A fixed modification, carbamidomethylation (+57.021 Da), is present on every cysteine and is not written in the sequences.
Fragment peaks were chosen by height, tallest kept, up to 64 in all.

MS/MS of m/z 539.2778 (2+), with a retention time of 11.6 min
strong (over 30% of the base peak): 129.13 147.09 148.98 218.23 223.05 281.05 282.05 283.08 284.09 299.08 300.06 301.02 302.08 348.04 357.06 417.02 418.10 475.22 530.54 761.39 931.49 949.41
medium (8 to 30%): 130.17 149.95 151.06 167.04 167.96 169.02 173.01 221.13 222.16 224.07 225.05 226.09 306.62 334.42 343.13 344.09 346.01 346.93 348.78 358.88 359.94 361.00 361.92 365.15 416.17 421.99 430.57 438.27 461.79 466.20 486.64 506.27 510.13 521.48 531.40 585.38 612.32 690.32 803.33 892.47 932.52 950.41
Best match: KGMASHTFAK
Certainty: secure
Modifications: none | Intensity explained: 32% | Bond coverage: 9 of 9 | Protein match: Melanophilin (MLPH, Q9BV36) | Protein positions: 584-593 | Neutral mass: 1076.541 Da | Order not fixed by the main ion series: none
Peaks accounted for: y(1) 147.09; y(2) 218.23; y(3) 365.15; y(6) 690.32; y(7) 761.39; y(8) 892.47; y(9) 949.41; b(5) 475.22; b(6) 612.32; b(9) 931.49; y(1)-H2O 129.13; b(2)-NH3 169.02; b(3)-H2O 299.08; b(3)-NH3 300.06; parent-H2O++ 530.54; b(9) 13C 932.52; y(9) 13C 950.41

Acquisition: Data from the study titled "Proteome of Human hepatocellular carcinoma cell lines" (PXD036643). Biological source: Homo sapiens. Sample details: run type: fraction series; strain: HCCLM3; material: cultured cells; health: hepatocellular carcinoma; medium: DMEM with 10% fetal bovine serum; extract: whole-cell lysate tryptic peptides, high-pH reversed-phase fractionated; fraction: 4. Digestion of the proteins employed trypsin. Run on Q Exactive HF, fragmented with HCD. Fragment masses are of low resolution, good to about 0.5 m/z.